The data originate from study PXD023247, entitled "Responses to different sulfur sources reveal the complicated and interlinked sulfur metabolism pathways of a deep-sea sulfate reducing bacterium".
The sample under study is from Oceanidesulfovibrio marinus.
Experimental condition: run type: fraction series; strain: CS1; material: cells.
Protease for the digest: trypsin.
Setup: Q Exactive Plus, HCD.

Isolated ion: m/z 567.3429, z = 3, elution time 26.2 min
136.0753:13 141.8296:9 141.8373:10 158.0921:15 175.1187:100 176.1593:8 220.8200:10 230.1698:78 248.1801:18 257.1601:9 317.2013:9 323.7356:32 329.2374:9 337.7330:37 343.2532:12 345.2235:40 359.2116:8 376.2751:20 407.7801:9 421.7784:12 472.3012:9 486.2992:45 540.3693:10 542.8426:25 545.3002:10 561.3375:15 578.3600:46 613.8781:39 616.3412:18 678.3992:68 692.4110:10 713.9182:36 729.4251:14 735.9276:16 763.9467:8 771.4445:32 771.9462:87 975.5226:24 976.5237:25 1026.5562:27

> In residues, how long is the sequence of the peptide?
Number of residues: 12.

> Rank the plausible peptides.
1. (tmt)-SK(tmt)PAELAAEAVR | almost certain

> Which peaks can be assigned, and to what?
  175.1187 y1
  230.1698 whole tag
  678.3992 b9(2+)
  578.3600 b7(2+)
  486.2992 b5(2+)
  345.2235 y3
  613.8781 b8(2+)
  337.7330 b2(2+)
  713.9182 b10(2+)
  1026.5562 y10
  542.8426 b6(2+)
  616.3412 y6
  158.0921 y1-NH3
  561.3375 parent-H2O(3+)
  729.4251 y7
  421.7784 b4(2+)
  545.3002 y5
  692.4110 y11(2+)
  317.2013 b1
  257.1601 y2-NH3

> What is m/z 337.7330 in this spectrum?
The annotation at m/z 337.7330 is b2(2+), which stands for the first 2 residues (SK), charge 2+.

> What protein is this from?
Universal stress protein (DQK91_17600, A0A6P1ZC84), residues 94 to 105.